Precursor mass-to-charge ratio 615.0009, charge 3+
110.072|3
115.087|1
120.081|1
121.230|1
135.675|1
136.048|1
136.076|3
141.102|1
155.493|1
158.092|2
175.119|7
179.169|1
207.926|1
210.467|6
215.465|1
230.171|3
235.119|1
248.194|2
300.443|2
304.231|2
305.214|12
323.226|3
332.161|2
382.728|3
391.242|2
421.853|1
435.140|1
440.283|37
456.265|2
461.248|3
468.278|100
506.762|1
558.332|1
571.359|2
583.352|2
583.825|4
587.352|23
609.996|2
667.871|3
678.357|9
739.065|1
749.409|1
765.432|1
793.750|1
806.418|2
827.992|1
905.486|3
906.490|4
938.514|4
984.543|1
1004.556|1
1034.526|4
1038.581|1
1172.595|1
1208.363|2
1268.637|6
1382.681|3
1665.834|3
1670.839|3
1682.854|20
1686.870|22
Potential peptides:
* (tmtpro)-RNPHEVQPAYATR [0.90]
Chemical formula: C74[13C]7H128N24[15N]2O23 | Theoretical neutral mass: 1841.9821 Da | Error: -0.7 ppm | Explained intensity: 18% | Cleavages seen: 7 of 12 | Protein: Egl nine homolog 1 (EGLN1, Q9GZT9) | Protein's organism: Homo sapiens | Observed mass: 1841.981 Da
Ions assigned: y1 175.12, y6 678.36, y7 806.42, y8 905.49, y9 1034.53, y11 1268.64, y12 1382.68, b5 938.51, y1-17 158.09, b2-17 558.33, b5-17^2+ 461.25, imm(H) 110.07, imm(Y) 136.08, tag ion 305.21

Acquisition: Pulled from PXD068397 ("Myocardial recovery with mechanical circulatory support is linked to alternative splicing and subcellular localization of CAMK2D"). The analysed material came from Homo sapiens. For digestion, trypsin was used. Data were collected on Q Exactive HF-X. Note that fragments of known charge are reported as if singly charged.